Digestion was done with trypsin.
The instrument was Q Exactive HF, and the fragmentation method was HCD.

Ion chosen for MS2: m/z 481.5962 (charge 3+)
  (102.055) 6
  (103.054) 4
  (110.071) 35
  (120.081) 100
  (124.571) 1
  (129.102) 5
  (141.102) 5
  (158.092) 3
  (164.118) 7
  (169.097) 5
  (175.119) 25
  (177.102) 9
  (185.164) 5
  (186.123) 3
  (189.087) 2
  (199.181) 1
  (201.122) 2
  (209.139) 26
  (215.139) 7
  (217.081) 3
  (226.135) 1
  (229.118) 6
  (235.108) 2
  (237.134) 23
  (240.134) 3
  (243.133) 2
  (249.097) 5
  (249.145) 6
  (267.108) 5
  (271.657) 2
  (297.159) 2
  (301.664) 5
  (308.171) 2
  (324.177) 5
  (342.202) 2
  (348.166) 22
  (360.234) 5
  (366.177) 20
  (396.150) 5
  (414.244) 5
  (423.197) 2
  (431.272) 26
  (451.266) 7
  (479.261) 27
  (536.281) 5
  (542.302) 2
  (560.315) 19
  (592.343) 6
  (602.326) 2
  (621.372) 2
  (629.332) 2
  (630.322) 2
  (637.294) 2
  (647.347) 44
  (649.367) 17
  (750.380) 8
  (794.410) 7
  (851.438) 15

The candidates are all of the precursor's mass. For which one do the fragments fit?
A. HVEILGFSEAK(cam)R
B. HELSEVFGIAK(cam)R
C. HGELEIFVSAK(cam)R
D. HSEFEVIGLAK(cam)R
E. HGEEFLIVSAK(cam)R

Candidate A.

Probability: 90%
Explained peaks: 120.081 F immonium; 647.347 y5; 110.071 H immonium; 479.261 b4; 209.139 a2; 431.272 y3; 175.119 y1; 237.134 b2; 348.166 b3-H2O; 366.177 b3; 560.315 y4; 649.367 b6; 851.438 y7; 794.410 y6; 451.266 a4; 215.139 internal-EI-CO; 229.118 internal-VE; 102.055 E immonium; 592.343 b5; 324.177 y5++; 360.234 y2; 414.244 y3-NH3; 217.081 internal-SE; 240.134 b4++; 158.092 y1-NH3; 629.332 y5-H2O; 189.087 internal-SE-CO; 542.302 y4-H2O; 235.108 internal-FS; 243.133 internal-EI; 201.122 internal-VE-CO; 621.372 a6; 630.322 y5-NH3; 342.202 internal-VEI; 271.657 y4-H2O++